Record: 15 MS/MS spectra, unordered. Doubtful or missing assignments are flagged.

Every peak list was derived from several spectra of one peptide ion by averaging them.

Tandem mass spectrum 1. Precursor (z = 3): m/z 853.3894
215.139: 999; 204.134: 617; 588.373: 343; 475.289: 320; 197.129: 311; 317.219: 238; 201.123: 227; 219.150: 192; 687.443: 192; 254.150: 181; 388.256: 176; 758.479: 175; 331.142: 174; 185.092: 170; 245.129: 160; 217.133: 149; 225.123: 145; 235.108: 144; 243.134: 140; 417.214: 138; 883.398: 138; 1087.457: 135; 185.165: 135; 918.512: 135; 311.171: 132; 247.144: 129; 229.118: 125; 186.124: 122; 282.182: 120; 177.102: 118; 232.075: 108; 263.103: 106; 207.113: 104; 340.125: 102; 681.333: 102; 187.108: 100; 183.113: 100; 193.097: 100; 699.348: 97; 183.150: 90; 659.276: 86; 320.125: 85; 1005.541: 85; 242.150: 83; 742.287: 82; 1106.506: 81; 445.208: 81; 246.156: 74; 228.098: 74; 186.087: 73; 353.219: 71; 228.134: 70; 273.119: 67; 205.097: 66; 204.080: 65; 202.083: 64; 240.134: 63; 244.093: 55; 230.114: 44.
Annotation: 177.102 -> internal GF-CO, 183.113 -> internal LS-H2O, 186.124 -> y2-H2O, 187.108 -> y2-NH3, 201.123 -> internal LS, 204.080 -> internal C(+57.02)A-CO, 204.134 -> y2, 205.097 -> internal GF, 215.139 -> a2, 225.123 -> b2-H2O, 232.075 -> internal C(+57.02)A, 235.108 -> internal FD-CO, 242.150 -> internal AIG, 243.134 -> b2, 263.103 -> internal FD, 317.219 -> y3, 320.125 -> internal GFD, 331.142 -> internal C(+57.02)AV, 340.125 -> internal HSD, 388.256 -> y4, 445.208 -> b4-H2O, 475.289 -> y5, 588.373 -> y6, 681.333 -> b6-H2O, 687.443 -> y7, 699.348 -> b6, 758.479 -> y8, 883.398 -> b8-H2O, 918.512 -> y9, 1005.541 -> y10, 1087.457 -> b10-H2O
Suggested sequence: EIGYVHSDM(+15.99)GFDAN(+0.98)SC(+57.02)AVLSAIGK
P(correct): 0.90
PTMs: oxidation on M9, deamidation on N14 and carbamidomethylation on C16

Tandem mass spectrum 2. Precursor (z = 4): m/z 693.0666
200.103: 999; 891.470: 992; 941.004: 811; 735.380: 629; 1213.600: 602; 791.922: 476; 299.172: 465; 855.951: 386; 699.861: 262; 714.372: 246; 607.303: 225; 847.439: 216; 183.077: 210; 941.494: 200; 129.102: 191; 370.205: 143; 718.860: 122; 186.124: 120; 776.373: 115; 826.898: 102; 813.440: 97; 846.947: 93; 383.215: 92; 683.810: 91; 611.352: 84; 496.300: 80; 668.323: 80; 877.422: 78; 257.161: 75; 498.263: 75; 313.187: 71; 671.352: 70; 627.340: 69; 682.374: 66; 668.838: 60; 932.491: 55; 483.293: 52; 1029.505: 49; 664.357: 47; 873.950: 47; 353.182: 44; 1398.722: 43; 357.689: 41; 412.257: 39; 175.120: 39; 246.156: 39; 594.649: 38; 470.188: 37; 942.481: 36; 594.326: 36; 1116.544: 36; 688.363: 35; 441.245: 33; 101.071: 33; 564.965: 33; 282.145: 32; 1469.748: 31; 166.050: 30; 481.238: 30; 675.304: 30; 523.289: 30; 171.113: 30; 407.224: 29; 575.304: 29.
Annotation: 101.071 -> imm Q, 175.120 -> y1, 470.188 -> b4-H2O, 575.304 -> y10++, 718.860 -> y13++, 776.373 -> y14++, 826.898 -> y15++, 877.422 -> y16++
Suggested sequence: EKDDPQN(+0.98)STTTDTGETPRIEGFSSR
P(correct): 0.90
PTMs: deamidation on N7

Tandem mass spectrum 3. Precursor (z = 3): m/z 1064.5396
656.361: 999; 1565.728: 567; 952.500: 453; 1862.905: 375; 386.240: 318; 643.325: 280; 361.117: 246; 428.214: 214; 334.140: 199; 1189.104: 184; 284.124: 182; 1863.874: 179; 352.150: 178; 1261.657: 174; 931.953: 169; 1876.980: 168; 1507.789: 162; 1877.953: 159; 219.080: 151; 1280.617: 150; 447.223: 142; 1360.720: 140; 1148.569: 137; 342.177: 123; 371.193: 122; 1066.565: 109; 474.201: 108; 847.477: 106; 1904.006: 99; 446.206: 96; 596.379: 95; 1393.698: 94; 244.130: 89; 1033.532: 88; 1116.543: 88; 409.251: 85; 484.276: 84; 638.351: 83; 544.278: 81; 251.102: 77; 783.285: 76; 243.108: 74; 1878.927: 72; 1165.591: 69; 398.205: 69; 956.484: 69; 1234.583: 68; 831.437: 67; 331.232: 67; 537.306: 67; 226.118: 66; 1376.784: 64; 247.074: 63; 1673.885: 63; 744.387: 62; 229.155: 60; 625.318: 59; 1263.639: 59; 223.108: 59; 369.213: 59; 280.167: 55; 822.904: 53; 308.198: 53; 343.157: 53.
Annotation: 331.232 -> y3, 847.477 -> y7, 952.500 -> y17++, 1033.532 -> y9, 1148.569 -> y10, 1261.657 -> y11, 1360.720 -> y12, 1507.789 -> y13, 1673.885 -> y15-H2O, 1904.006 -> y17
Suggested sequence: ENSLGGIKDM(+15.99)GGLPDALFVIDADHEHIAIK
P(correct): 0.90
PTMs: oxidation on M10

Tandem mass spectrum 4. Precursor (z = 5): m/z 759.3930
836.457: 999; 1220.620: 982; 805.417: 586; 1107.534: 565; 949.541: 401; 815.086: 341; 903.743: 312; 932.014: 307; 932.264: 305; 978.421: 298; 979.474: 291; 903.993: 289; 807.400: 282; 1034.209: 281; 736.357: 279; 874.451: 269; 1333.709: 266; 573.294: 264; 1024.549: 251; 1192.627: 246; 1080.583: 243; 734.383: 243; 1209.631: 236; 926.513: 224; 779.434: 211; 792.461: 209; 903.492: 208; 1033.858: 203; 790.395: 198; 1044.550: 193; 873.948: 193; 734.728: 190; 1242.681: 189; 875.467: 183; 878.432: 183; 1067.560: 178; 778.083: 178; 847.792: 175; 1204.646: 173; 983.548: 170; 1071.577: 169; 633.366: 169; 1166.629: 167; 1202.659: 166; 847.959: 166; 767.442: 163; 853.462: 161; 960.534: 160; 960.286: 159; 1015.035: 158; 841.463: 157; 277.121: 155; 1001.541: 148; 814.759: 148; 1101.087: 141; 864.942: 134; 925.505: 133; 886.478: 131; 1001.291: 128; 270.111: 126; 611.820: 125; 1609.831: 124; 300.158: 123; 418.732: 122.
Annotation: 573.294 -> y5, 734.383 -> y19+++, 734.728 -> y19+++ isotope, 736.357 -> y6, 778.083 -> y20+++, 790.395 -> b6, 805.417 -> y14++, 807.400 -> y7, 853.462 -> b14++, 864.942 -> y15-H2O++, 873.948 -> y15++, 874.451 -> y15++ isotope, 878.432 -> y8, 979.474 -> y9, 1015.035 -> b17-H2O++, 1044.550 -> y18++, 1101.087 -> y19++, 1107.534 -> b9, 1166.629 -> y20++, 1192.627 -> a10, 1220.620 -> b10, 1333.709 -> b11, 1609.831 -> y14
Suggested sequence: E(-18.01)FFDLRPYGLIQMLDLLHPIYKETAAYGHFGR
P(correct): 0.90
PTMs: cyclisation to pyroglutamate on E1

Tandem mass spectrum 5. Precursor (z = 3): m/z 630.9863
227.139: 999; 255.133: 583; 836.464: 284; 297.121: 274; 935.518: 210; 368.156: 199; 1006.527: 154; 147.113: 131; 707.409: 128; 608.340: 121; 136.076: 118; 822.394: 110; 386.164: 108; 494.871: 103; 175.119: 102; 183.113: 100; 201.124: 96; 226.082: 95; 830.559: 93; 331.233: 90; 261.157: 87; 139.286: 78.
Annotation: 136.076 -> imm Y, 147.113 -> y1, 226.082 -> b2-H2O, 297.121 -> b3-H2O, 331.233 -> y3, 368.156 -> b4-H2O, 386.164 -> b4, 608.340 -> y5, 707.409 -> y6, 935.518 -> y8
Suggested sequence: ENAALN(+0.98)DVQVEVNYAIK
P(correct): 0.90
PTMs: deamidation on N6

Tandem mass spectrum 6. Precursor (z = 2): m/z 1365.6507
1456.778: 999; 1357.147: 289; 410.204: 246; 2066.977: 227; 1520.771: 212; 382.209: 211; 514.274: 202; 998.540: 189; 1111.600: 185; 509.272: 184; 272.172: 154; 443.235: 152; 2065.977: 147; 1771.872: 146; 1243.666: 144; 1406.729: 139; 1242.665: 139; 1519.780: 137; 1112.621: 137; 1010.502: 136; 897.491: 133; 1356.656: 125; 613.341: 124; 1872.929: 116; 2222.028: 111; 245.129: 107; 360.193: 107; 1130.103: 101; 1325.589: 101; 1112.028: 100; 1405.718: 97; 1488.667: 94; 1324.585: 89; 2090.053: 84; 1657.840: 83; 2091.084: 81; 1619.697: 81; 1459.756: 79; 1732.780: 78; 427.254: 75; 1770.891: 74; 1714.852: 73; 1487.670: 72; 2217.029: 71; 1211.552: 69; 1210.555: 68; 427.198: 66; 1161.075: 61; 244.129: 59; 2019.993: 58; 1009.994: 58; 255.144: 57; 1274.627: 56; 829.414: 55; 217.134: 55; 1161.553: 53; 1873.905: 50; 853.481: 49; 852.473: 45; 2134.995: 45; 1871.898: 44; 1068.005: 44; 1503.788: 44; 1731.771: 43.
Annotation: 217.134 -> internal ML-CO, 245.129 -> internal ML, 255.144 -> y2-NH3, 272.172 -> y2, 382.209 -> a5, 410.204 -> b5, 443.235 -> y4, 509.272 -> b6, 514.274 -> y5, 613.341 -> y6, 829.414 -> y15++, 897.491 -> y9, 998.540 -> y10, 1010.502 -> y19++, 1068.005 -> y20++, 1111.600 -> y11, 1112.621 -> y11 isotope, 1161.075 -> y22++, 1210.555 -> b13, 1211.552 -> b13 isotope, 1242.665 -> y12, 1243.666 -> y12 isotope, 1274.627 -> y25++, 1325.589 -> b14, 1356.656 -> precursor-H2O++, 1357.147 -> precursor-NH3++, 1405.718 -> y13, 1406.729 -> y13 isotope, 1488.667 -> b15, 1520.771 -> y14, 1619.697 -> b16, 1657.840 -> y15, 1714.852 -> y16, 1732.780 -> b17, 1771.872 -> y17, 1872.929 -> y18, 1873.905 -> y18 isotope, 2019.993 -> y19, 2134.995 -> y20, 2217.029 -> b22, 2222.028 -> y21
Suggested sequence: E(-18.01)AGGIVSDFTGGHN(+0.98)YMLTGNIVAGNPR
P(correct): 0.99
PTMs: cyclisation to pyroglutamate on E1 and deamidation on N14

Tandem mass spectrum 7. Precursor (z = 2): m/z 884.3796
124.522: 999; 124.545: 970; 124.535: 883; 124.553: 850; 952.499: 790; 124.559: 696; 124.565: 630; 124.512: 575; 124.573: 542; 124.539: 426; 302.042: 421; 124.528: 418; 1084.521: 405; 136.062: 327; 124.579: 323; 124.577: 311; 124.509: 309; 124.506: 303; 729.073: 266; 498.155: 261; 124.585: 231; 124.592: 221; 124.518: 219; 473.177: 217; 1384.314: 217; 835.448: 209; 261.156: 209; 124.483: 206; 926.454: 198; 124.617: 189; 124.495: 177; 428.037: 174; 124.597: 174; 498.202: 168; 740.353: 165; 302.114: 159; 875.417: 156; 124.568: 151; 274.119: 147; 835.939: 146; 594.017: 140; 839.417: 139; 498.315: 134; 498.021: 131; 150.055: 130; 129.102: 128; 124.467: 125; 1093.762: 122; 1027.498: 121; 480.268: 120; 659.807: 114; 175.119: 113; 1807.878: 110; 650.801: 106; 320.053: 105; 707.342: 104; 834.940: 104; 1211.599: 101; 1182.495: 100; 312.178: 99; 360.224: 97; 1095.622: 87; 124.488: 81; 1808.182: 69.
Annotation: 175.119 -> y1, 274.119 -> a2, 302.114 -> b2, 312.178 -> y2, 473.177 -> b4, 480.268 -> y4-H3PO4, 740.353 -> y6-H3PO4, 839.417 -> y7-H3PO4, 926.454 -> y8-H3PO4, 1027.498 -> y9-H3PO4, 1084.521 -> y10-H3PO4, 1182.495 -> y10
Suggested sequence: DWNGLGTSVMEVS(+79.97)HR
P(correct): 0.90
PTMs: phosphorylation on S13

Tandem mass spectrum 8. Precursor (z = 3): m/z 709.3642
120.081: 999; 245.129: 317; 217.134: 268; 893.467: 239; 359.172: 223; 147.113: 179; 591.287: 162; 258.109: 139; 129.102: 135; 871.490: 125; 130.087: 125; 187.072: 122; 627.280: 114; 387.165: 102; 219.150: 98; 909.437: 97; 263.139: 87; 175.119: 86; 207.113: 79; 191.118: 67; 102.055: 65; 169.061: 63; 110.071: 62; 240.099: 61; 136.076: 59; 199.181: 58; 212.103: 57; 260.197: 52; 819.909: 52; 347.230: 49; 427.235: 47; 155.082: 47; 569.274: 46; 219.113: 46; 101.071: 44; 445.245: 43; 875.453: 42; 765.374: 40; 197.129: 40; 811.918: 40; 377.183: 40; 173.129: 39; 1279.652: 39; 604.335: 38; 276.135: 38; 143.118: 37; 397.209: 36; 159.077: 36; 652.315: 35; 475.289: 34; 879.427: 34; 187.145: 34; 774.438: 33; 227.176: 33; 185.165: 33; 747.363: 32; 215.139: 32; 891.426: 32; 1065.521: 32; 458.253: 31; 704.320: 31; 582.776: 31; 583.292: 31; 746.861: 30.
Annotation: 101.071 -> imm Q, 102.055 -> a1, 120.081 -> imm F, 129.102 -> y1-H2O, 130.087 -> y1-NH3, 147.113 -> y1, 155.082 -> internal PG, 159.077 -> a2, 169.061 -> b2-H2O, 187.072 -> b2, 187.145 -> internal TL-CO, 191.118 -> internal AF-CO, 197.129 -> internal VP, 215.139 -> internal TL, 217.134 -> internal PF-CO, 219.113 -> internal AF, 240.099 -> b3-H2O, 245.129 -> internal PF, 258.109 -> b3, 260.197 -> y2, 276.135 -> internal GAF, 347.230 -> y3, 387.165 -> b4-H2O, 397.209 -> internal PGIE, 445.245 -> internal PFVT, 475.289 -> y4, 583.292 -> b6-H2O, 604.335 -> y5, 774.438 -> y7, 811.918 -> y15++, 871.490 -> y8, 1065.521 -> y10, 1279.652 -> y12
Suggested sequence: EGAFVPFVTLGDPGIEQSLK, carrying a sodium ion in place of a proton (+21.982 Da) at an undetermined site
P(correct): 0.99

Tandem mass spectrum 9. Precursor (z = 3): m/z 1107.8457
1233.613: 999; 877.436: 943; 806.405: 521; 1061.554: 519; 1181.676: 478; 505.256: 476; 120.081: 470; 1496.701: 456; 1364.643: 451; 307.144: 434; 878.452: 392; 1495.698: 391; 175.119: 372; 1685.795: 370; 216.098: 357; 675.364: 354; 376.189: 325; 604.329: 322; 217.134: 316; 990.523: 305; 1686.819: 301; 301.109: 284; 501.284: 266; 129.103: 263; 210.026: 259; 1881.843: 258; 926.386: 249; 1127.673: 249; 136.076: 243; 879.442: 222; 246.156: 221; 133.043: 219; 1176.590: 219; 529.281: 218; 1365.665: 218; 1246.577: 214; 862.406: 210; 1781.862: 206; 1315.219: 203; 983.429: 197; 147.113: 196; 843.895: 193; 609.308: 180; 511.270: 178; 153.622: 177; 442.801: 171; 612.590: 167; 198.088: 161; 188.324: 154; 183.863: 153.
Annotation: 133.043 -> imm C(cam), 175.119 -> y1, 198.088 -> internal NT-H2O, 216.098 -> internal NT, 246.156 -> y2, 505.256 -> y4, 604.329 -> y5, 675.364 -> y6, 806.405 -> y7, 877.436 -> y8, 878.452 -> y8 isotope, 879.442 -> y8 2nd isotope, 926.386 -> b8, 990.523 -> y9, 1061.554 -> y10, 1176.590 -> y11, 1233.613 -> y12, 1364.643 -> y13, 1365.665 -> y13 isotope, 1495.698 -> y14, 1496.701 -> y14 isotope
Suggested sequence: EAC(+57.02)PM(+15.99)HLAPTSSTVNTLMMGDALAMAVMQAR
P(correct): 0.90
PTMs: carbamidomethylation on C3 and oxidation on M5

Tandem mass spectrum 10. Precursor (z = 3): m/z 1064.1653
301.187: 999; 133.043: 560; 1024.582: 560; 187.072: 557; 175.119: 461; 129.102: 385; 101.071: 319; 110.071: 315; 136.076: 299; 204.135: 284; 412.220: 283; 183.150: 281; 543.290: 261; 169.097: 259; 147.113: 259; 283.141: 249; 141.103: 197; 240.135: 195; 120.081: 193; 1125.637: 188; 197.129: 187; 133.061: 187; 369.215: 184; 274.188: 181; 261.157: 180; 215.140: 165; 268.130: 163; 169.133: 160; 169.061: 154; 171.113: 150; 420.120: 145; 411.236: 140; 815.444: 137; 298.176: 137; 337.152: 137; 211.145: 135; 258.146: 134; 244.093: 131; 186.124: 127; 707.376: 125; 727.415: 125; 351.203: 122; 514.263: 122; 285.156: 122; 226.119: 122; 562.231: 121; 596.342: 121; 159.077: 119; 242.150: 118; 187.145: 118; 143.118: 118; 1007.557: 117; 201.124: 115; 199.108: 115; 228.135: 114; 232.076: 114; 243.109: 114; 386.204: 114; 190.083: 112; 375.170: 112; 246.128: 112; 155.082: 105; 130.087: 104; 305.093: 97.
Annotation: 101.071 -> imm Q, 129.102 -> y1-H2O, 130.087 -> y1-NH3, 133.043 -> imm C(cam), 147.113 -> y1, 159.077 -> a2, 169.061 -> b2-H2O, 186.124 -> y2-H2O, 187.072 -> b2, 204.135 -> y2, 242.150 -> internal GLA, 258.146 -> a3, 268.130 -> b3-H2O, 283.141 -> internal QPG, 285.156 -> internal GLN, 298.176 -> internal PIS, 301.187 -> y3, 305.093 -> internal C(+57.02)GS, 369.215 -> internal PISA, 375.170 -> internal LNM(+15.99), 386.204 -> internal SALN, 411.236 -> y4-H2O, 412.220 -> y4-NH3, 420.120 -> internal C(+57.02)GSD, 543.290 -> y5, 596.342 -> internal PISALN, 727.415 -> y7, 1007.557 -> y10-NH3, 1024.582 -> y10, 1125.637 -> y11
Suggested sequence: EGVC(+57.02)GSDGLNM(+15.99)N(+0.98)GKN(+0.98)GLAC(+57.02)ITPISALNQPGK
P(correct): 0.65
Close rivals: EGVC(+57.02)GSDGLN(+0.98)M(+15.99)NGKN(+0.98)GLAC(+57.02)ITPISALNQPGK, 0.15; EGVC(+57.02)GSDGLN(+0.98)M(+15.99)N(+0.98)GKNGLAC(+57.02)ITPISALNQPGK, 0.10
Too few site-determining ions to place the modification firmly.

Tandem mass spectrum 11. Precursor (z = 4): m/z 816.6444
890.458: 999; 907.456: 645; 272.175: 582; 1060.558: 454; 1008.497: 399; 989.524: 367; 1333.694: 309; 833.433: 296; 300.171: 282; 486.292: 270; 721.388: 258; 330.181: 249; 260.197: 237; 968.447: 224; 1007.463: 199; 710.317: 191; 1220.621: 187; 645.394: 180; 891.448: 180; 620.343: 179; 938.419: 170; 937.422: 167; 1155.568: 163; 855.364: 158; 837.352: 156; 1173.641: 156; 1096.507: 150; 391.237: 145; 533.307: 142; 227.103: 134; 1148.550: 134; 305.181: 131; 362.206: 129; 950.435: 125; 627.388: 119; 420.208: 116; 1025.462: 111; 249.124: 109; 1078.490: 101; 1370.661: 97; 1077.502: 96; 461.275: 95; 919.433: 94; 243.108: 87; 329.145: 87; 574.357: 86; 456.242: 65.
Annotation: 249.124 -> internal FT, 260.197 -> y2, 391.237 -> y3, 456.242 -> internal DLNL, 533.307 -> y5, 620.343 -> y6, 721.388 -> y7, 837.352 -> b8-H2O, 855.364 -> b8, 907.456 -> y9, 950.435 -> b9-H2O, 968.447 -> b9, 1007.463 -> b10-H2O, 1008.497 -> y10, 1025.462 -> b10, 1078.490 -> b11-H2O, 1096.507 -> b11, 1148.550 -> y23++, 1155.568 -> y11, 1370.661 -> y14
Suggested sequence: EAEGSHIMLGAQN(+0.98)VDLNLSGAFTGETSAAMLK
P(correct): 0.50
Close rivals: EAEGSHIMLGAQNVDLN(+0.98)LSGAFTGETSAAMLK, 0.40
Too few site-determining ions to place the modification firmly.

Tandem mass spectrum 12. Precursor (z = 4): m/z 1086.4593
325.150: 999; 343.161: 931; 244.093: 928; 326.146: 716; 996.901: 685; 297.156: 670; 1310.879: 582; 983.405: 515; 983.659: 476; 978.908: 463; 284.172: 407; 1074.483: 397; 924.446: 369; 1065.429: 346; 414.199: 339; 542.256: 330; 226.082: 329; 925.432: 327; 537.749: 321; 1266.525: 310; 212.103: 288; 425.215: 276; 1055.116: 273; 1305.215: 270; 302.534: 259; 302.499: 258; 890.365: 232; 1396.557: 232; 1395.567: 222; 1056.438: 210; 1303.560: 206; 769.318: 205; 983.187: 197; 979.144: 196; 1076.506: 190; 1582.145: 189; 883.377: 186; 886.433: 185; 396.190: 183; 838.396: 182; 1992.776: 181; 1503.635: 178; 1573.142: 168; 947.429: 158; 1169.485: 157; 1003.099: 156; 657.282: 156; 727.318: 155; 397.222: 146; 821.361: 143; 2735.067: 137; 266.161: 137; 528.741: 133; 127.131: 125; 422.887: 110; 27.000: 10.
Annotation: 212.103 -> internal PN, 226.082 -> b2-H2O, 244.093 -> b2, 266.161 -> y2-H2O, 284.172 -> y2, 325.150 -> b3-H2O, 326.146 -> internal PNN, 343.161 -> b3, 396.190 -> b4-H2O, 414.199 -> b4, 425.215 -> internal PNNV, 528.741 -> y9-H2O++, 537.749 -> y9++, 542.256 -> y4, 657.282 -> y5, 886.433 -> y7, 996.901 -> y18++, 1065.429 -> y19++, 1074.483 -> y9, 1266.525 -> y23++, 1303.560 -> y11, 1310.879 -> b38+++, 1573.142 -> y30-NH3++, 1992.776 -> y18
Suggested sequence: ENVAPNNVDNNGVNTGSDGTMLHPDGSSMN(+0.98)NDGMTKDEEHK
P(correct): 0.80
Close rivals: ENVAPNNVDNNGVNTGSDGTMLHPDGSSMNN(+0.98)DGMTKDEEHK, 0.05
Too few site-determining ions to place the modification firmly.

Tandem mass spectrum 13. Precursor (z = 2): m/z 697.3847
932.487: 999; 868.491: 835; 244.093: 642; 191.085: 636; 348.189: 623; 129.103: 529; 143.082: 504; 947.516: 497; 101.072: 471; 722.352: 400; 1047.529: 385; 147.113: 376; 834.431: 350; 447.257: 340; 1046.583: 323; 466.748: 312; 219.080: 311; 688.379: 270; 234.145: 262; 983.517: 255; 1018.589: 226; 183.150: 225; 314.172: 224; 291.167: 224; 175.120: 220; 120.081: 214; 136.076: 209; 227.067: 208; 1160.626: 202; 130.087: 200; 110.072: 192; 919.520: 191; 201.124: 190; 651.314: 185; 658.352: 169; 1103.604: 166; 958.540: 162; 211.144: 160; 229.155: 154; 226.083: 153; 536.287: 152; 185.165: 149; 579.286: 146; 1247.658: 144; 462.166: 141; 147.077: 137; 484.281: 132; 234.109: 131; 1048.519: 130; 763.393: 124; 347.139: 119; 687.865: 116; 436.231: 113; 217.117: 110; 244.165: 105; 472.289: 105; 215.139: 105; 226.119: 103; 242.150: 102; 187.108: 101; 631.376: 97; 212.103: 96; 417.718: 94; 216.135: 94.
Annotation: 129.103 -> y1-H2O, 130.087 -> y1-NH3, 147.113 -> y1, 216.135 -> y2-H2O, 217.117 -> y2-NH3, 234.145 -> y2, 291.167 -> y3, 348.189 -> y4, 417.718 -> b8++, 436.231 -> b4, 447.257 -> y5, 631.376 -> y7, 688.379 -> precursor-H2O++, 763.393 -> b7, 834.431 -> b8, 919.520 -> a9, 947.516 -> b9, 958.540 -> y10, 1018.589 -> a10, 1046.583 -> b10, 1103.604 -> b11, 1160.626 -> b12, 1247.658 -> b13
Suggested sequence: E(-18.01)PARPMVAIVGGSK
P(correct): 0.99
PTMs: cyclisation to pyroglutamate on E1

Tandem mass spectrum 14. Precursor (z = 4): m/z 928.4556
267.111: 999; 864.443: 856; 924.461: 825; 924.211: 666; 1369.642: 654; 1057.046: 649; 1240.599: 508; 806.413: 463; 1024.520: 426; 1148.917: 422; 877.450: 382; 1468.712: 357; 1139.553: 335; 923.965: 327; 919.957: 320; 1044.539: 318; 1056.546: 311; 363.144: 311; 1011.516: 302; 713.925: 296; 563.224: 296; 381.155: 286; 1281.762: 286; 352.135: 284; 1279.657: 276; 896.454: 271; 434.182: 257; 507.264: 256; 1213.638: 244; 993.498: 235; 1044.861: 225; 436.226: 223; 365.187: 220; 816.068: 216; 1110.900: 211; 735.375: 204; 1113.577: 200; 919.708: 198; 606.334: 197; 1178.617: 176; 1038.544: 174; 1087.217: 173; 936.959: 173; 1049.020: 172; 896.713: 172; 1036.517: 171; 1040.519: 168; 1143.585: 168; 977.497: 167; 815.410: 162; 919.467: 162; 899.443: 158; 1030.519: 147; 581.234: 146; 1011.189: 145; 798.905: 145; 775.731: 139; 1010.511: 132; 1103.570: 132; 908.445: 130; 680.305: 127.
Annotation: 267.111 -> b2, 363.144 -> b3-H2O, 365.187 -> y3, 381.155 -> b3, 434.182 -> b4-H2O, 436.226 -> y4, 507.264 -> y5, 563.224 -> b5-H2O, 581.234 -> b5, 606.334 -> y6, 680.305 -> b6, 735.375 -> y7, 798.905 -> y15++, 806.413 -> y8, 815.410 -> b14++, 877.450 -> y9, 899.443 -> b16-H2O++, 908.445 -> b16++, 923.965 -> precursor-H2O++++, 924.211 -> precursor-NH3++++, 924.461 -> precursor-NH3++++ isotope, 936.959 -> b17++, 977.497 -> y27+++, 993.498 -> b18++, 1011.189 -> y28+++, 1011.516 -> y28+++ isotope, 1024.520 -> y10, 1049.020 -> b19-H2O++, 1087.217 -> y30+++, 1110.900 -> y31+++, 1139.553 -> y11, 1148.917 -> y32+++, 1240.599 -> y12, 1369.642 -> y13, 1468.712 -> y14
Suggested sequence: EHNAEVTGFIRFEVGEGIEKVETDFAAEVAAMSK
P(correct): 0.99
PTMs: none

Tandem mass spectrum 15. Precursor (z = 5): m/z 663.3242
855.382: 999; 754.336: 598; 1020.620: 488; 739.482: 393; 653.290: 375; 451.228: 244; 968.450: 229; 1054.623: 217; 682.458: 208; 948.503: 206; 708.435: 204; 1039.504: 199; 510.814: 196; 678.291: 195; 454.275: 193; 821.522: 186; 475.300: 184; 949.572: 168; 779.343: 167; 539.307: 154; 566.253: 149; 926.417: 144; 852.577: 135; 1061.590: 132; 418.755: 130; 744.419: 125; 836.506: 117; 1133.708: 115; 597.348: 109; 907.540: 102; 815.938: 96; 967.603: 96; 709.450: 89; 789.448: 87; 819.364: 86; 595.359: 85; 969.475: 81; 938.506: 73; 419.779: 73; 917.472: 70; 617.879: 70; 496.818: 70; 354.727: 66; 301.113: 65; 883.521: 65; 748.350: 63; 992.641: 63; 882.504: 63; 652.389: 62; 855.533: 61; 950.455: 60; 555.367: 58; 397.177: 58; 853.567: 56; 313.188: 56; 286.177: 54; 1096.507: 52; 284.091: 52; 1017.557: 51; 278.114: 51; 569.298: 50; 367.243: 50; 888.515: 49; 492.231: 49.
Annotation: 539.307 -> y4, 652.389 -> y5, 748.350 -> b6, 789.448 -> y6, 815.938 -> y14++, 888.515 -> y7, 1017.557 -> y8
Suggested sequence: EILYNDIYNWDNEPSTNTLEVHIHNLR
P(correct): 0.90
PTMs: none

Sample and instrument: The specimen is from Escherichia coli. Method used for fragmentation: HCD.